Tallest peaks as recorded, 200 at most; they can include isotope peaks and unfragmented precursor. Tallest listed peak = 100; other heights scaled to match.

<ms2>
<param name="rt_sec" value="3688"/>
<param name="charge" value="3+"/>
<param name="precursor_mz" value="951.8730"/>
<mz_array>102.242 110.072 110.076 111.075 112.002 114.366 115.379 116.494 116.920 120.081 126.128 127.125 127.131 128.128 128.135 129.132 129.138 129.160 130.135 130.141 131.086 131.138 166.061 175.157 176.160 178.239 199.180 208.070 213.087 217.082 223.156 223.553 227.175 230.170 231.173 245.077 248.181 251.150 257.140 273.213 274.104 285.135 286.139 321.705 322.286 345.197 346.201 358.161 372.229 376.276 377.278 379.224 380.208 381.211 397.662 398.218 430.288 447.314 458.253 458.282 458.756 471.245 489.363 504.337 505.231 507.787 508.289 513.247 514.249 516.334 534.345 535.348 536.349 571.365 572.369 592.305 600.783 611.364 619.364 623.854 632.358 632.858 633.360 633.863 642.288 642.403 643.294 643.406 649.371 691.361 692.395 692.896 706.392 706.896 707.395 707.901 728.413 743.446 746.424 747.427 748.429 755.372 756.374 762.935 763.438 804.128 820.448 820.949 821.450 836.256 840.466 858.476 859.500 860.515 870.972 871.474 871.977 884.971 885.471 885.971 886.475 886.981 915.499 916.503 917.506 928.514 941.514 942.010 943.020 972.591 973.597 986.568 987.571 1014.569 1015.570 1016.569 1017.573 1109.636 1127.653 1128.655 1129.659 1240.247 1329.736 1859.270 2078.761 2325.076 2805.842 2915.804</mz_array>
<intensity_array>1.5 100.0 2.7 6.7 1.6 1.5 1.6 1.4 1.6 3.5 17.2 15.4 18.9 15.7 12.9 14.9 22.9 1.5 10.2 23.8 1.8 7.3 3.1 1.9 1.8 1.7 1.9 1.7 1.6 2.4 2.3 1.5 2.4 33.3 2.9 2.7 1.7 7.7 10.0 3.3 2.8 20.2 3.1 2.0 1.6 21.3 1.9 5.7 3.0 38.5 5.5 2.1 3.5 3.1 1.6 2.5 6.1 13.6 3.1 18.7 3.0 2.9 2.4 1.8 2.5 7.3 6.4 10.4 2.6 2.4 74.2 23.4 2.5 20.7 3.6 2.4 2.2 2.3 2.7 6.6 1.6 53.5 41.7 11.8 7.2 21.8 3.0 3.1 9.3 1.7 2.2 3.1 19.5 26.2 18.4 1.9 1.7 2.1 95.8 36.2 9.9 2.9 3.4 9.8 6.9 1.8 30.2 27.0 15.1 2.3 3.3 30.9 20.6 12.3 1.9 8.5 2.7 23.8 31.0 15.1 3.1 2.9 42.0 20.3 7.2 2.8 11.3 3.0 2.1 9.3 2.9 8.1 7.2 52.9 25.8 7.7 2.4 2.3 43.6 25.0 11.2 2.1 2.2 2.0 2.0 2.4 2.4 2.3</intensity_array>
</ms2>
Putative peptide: (+229.16)-DILATN(+0.98)GVIHFIDELLIPDSAK(+229.16) (99%)
Modified residues: a TMT 6/10/11-plex tag on the N-terminus, deamidation on N6 and a TMT 6/10/11-plex tag on K22 | Formula: C125[13C]8H215N27[15N]2O39 | Theoretical neutral mass: 2852.5941 Da | Matched intensity: 89% | Backbone bonds with an ion: 20 of 21 | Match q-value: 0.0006 | From protein: Transforming growth factor-beta-induced protein ig-h3 (Tgfbi, P82198) | Protein's organism: Mus musculus | Precursor neutral mass: 2852.597 Da | Order not fixed by the main ion series: none
Ion assignments: 110.072 [immonium H], 111.075 [immonium H iso1], 120.081 [immonium F], 126.128 [reporter], 127.125 [reporter], 127.131 [reporter], 128.128 [reporter], 128.135 [reporter], 129.132 [reporter], 129.138 [reporter], 130.135 [reporter], 130.141 [reporter], 131.138 [reporter], 199.180 [internal IL-CO], 213.087 [internal PD], 217.082 [internal TN(+0.98)], 223.156 [internal IH-CO], 227.175 [internal IL], 230.170 [tag ion], 231.173 [tag ion iso1], 245.077 [internal DE], 251.150 [internal IH], 257.140 [internal HF-CO], 274.104 [internal TN(+0.98)G], 285.135 [internal HF], 286.139 [internal HF iso1], 345.197 [b1], 346.201 [b1 iso1], 358.161 [internal IDE], 376.276 [y1], 377.278 [y1 iso1], 398.218 [internal IHF], 430.288 [a2], 447.314 [y2], 458.282 [b2], 471.245 [internal IDEL], 505.231 [internal FIDE], 513.247 [internal HFID], 514.249 [internal HFID iso1], 516.334 [y3-H2O], 534.345 [y3], 535.348 [y3 iso1], 536.349 [y3 iso2], 571.365 [b3], 572.369 [b3 iso1], 623.854 [b10-H2O++], 632.858 [b10++], 633.360 [b10++ iso1], 633.863 [b10++ iso2], 642.403 [b4], 643.406 [b4 iso1], 649.371 [y4], 706.392 [b11++], 706.896 [b11++ iso1], 707.395 [b11++ iso2], 707.901 [b11++ iso3], 728.413 [y5-H2O], 743.446 [b5], 746.424 [y5], 747.427 [y5 iso1], 748.429 [y5 iso2], 762.935 [b12++], 763.438 [b12++ iso1], 820.448 [b13++], 820.949 [b13++ iso1], 821.450 [b13++ iso2], 840.466 [b6-H2O], 858.476 [b6], 884.971 [b14++], 885.471 [b14++ iso1], 885.971 [b14++ iso2], 886.475 [b14++ iso3], 915.499 [b7], 916.503 [b7 iso1], 917.506 [b7 iso2], 941.514 [b15++], 942.010 [b15++ iso1], 972.591 [y7], 973.597 [y7 iso1], 986.568 [a8], 987.571 [a8 iso1], 1014.569 [b8], 1015.570 [b8 iso1], 1016.569 [b8 iso2], 1017.573 [b8 iso3], 1109.636 [b9-H2O], 1127.653 [b9], 1128.655 [b9 iso1], 1129.659 [b9 iso2], 1329.736 [y10]

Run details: The origin of the sample is Mus musculus. The sample: strain: C57BL/6 background; material: tibialis anterior muscle; health: mixed: healthy and Duchenne muscular dystrophy models; multiplexed genotypes: wild type, mdx, mdx52 (3 mice each); fraction: IEF fraction 13. Proteins were proteolysed with trypsin. Setup: Q Exactive, HCD.